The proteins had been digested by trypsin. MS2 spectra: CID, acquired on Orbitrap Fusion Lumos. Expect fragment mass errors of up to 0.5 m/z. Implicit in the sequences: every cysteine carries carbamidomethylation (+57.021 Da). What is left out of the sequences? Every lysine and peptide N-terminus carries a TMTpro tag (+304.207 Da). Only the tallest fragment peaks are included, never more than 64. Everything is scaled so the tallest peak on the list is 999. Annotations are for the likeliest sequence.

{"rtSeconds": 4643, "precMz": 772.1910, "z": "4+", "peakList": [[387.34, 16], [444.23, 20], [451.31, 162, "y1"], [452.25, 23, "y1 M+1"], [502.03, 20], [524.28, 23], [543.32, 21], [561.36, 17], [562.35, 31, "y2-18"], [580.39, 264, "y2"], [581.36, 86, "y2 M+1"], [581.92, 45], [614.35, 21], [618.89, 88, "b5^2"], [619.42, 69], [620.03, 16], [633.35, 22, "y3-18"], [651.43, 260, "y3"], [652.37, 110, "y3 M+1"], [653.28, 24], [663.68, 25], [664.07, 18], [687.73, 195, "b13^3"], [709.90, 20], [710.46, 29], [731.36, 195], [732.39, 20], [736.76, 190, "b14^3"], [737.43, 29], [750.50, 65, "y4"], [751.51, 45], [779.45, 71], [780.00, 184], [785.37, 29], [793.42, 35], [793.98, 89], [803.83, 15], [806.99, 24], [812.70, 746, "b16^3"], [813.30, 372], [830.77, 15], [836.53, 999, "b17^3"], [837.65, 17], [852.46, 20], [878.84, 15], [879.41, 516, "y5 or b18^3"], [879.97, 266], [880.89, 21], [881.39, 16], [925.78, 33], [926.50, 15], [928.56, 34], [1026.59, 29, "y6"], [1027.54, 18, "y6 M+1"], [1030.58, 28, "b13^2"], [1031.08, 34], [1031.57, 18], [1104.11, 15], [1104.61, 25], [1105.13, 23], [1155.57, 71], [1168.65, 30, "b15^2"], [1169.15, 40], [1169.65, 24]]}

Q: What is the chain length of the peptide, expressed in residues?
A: It contains 19 residues.

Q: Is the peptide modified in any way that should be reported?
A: No modification to report.

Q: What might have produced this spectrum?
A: LRKDDPVTNLNNAFEVAEK
Confidence: high

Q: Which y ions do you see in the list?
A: y1, y2, y3, y4 and y6.

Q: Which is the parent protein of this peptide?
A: Alpha-actinin-4 (ACTN4, O43707), residues 215 to 233.